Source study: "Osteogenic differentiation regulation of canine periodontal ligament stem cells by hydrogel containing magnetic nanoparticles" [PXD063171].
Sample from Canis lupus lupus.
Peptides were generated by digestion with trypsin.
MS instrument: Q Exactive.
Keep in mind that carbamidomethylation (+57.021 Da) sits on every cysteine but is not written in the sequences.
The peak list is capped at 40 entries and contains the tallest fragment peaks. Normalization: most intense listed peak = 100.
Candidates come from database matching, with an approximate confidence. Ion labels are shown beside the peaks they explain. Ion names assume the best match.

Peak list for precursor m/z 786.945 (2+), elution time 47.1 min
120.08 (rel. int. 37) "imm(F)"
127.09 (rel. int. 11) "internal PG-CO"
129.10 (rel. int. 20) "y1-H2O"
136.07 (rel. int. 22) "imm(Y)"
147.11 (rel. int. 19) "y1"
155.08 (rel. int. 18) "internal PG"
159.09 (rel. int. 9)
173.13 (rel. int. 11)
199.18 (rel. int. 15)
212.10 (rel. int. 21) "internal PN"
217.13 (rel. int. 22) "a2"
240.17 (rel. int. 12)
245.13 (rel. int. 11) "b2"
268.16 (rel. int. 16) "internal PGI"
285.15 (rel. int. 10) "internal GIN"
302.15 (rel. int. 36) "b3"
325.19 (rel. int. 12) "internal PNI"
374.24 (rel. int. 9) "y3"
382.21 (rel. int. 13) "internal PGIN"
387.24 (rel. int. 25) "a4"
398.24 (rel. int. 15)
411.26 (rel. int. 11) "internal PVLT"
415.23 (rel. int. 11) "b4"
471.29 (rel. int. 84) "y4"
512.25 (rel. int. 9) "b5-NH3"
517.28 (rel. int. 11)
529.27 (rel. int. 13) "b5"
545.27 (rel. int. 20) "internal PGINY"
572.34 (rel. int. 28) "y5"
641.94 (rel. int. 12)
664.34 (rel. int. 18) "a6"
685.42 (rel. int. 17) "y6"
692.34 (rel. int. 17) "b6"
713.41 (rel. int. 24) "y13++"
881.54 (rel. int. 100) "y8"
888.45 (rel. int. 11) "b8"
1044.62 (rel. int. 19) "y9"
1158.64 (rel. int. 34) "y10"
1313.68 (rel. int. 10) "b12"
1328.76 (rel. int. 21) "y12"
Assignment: FPGINYPVLTPNIK
Confidence: near certain
Alternatives: -
PTMs: none; Molecular formula: C76H117N17O19; Bonds covered: 12 of 13; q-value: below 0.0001; Protein: Hydroxymethylglutaryl-CoA lyase, mitochondrial (HMGCL, A0A8C0LXZ1); Protein positions: 98-111; Protein's organism: Canis lupus; Measured neutral mass: 1571.875 Da